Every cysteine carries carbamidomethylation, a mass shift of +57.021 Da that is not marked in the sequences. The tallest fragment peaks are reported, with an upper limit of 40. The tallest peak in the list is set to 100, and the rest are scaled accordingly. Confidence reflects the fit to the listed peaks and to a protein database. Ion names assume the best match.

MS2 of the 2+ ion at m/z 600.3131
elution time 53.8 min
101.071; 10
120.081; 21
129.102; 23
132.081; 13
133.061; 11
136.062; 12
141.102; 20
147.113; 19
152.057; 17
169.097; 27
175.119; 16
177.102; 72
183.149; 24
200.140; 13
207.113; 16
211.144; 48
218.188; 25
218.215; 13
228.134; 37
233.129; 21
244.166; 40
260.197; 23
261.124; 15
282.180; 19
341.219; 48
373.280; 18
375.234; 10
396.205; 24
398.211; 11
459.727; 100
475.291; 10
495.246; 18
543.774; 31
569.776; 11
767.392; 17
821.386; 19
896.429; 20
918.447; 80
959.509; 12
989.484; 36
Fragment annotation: imm(Q) = 101.071, y1 = 175.119, a2 = 183.149, b2 = 211.144, b3 = 282.180, y3 = 375.234, y8^2 = 459.727, y9^2 = 495.246, y10^2 = 543.774, y7 = 821.386, y8 = 918.447, y9 = 989.484
Peptide: LPAPSQCALSR - almost certain
PTMs: only the fixed ones | Theoretical neutral mass: 1198.6128 Da | Precursor mass error: -1.0 ppm | Explained intensity: 40% | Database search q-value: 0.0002 | Source protein: Constitutive coactivator of PPAR-gamma-like protein 2 (FAM120C, Q9NX05) | Protein positions: 1050-1060 | Observed mass: 1198.612 Da | Order not shown by the fragments: S5-A8, L9-S10

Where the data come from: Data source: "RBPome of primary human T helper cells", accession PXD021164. Sample species: Homo sapiens. The digest was prepared with trypsin. Measured on Q Exactive HF (HCD).